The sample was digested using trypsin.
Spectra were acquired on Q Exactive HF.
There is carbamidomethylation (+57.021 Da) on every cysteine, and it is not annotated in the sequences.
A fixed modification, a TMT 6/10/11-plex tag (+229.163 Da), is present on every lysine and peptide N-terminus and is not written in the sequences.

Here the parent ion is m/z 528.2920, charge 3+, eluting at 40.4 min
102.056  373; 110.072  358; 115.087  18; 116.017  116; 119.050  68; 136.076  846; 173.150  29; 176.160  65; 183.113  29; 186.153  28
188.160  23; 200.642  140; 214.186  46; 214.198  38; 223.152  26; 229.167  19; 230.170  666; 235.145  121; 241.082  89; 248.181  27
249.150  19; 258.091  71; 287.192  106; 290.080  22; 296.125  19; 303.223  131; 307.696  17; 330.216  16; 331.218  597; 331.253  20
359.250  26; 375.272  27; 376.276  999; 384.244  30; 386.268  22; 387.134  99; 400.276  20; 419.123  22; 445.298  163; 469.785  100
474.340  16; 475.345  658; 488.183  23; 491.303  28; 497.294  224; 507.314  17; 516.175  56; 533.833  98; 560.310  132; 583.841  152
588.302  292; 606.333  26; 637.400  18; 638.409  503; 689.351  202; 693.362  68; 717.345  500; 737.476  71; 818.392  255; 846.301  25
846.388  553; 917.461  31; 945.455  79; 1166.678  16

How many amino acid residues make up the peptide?
Its length is 9 residues.

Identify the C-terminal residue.
The residue is lysine (K).

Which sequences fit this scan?
TPCEEVYVK
Reliability: 99%

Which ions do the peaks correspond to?
mz,ion
376.276,y1 +K
475.345,y2 +V
638.409,y3 +Y
737.476,y4 +V
331.218,b1 +T
588.302,b3 +PC
717.345,b4 +E
846.388,b5 +E
945.455,b6 +V
359.250,y1-NH3
303.223,a1
400.276,a2
560.310,a3
689.351,a4
818.392,a5
917.461,a6
258.091,PC internal
290.080,CE internal
387.134,PCE internal
419.123,CEE internal
516.175,PCEE internal
102.056,Imm-E
136.076,Imm-Y
230.170,cleaved tag

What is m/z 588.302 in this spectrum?
What appears at m/z 588.302 is b3, namely the first 3 residues (TPC), charge 1+.